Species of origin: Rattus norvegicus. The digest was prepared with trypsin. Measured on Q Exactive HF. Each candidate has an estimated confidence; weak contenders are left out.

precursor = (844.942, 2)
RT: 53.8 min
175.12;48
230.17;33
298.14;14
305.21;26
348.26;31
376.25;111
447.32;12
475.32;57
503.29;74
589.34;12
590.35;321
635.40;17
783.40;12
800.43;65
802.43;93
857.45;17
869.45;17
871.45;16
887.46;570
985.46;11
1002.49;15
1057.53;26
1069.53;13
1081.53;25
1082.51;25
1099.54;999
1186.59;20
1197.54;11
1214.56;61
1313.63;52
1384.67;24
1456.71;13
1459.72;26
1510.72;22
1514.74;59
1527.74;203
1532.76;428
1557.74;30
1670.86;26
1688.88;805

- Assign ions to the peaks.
  175.12 = y1; 298.14 = PAE internal; 305.21 = intact tag; 348.26 = a1; 376.25 = b1; 447.32 = a2; 475.32 = b2; 503.29 = y5; 590.35 = b3; 783.40 = y8-NH3; 800.43 = y8; 802.43 = b5; 869.45 = y9-H2O; 871.45 = b6-H2O; 887.46 = y9; 985.46 = y10-NH3; 1002.49 = y10; 1081.53 = y11-H2O; 1082.51 = y11-NH3; 1099.54 = y11; 1186.59 = b9; 1197.54 = y12-NH3; 1214.56 = y12; 1313.63 = y13; 1688.88 = p

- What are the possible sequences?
  [TMTpro]-AVDPDSPAEASGLR
Estimated probability: 0.99

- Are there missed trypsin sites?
  Missed cleavages: none.

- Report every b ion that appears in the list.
  b1, b2, b3, b5 and b9.

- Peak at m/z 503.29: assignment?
  For m/z 503.29, the assignment is y5: the last 5 residues (ASGLR), charge 1+.